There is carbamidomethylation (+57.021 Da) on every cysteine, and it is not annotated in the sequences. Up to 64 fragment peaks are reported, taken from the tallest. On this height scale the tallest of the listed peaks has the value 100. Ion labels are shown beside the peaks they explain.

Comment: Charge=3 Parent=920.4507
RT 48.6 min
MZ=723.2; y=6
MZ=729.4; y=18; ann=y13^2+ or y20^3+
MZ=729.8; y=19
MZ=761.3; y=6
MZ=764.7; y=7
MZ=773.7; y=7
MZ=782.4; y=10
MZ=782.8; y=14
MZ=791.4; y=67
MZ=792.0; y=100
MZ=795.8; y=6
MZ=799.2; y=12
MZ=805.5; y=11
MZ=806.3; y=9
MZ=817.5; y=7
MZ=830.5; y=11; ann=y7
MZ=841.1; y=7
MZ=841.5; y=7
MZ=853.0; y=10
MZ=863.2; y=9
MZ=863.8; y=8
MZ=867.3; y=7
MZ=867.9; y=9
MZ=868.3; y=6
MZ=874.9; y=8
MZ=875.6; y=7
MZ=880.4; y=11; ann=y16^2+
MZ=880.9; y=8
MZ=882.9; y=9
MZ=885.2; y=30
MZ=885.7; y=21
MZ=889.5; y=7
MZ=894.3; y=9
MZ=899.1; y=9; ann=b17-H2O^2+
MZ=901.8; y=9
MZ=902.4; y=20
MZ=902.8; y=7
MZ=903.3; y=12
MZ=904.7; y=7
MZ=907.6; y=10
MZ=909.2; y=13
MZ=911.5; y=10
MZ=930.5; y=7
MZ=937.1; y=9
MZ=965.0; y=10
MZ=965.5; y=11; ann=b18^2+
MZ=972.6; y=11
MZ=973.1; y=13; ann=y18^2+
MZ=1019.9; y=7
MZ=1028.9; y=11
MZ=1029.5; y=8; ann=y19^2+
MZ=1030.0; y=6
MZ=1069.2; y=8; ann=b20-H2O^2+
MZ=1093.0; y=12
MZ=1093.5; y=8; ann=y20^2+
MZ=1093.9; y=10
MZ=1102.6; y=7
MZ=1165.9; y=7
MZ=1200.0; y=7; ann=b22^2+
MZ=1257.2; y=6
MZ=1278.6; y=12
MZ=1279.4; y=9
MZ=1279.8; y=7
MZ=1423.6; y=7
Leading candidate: TEDDIKLAN[+0.9840]SVDVGSLRDPQEDSVR (30%) or TEDDIKLANSVDVGSLRDPQ[+0.9840]EDSVR (25%) or other (45%)
The fragments leave the site open.
Precursor neutral mass: 2758.330 Da

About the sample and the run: The sample was sourced from Arabidopsis thaliana. Recorded for this sample: strain: Col-0; material: seedlings; time: 12 days growth; extract: Strep-Tactin affinity purification of TST-AGO1 complexes. Digestion: trypsin. How were the spectra acquired? On Orbitrap Fusion, using CID. Expect fragment mass errors of up to 0.5 m/z.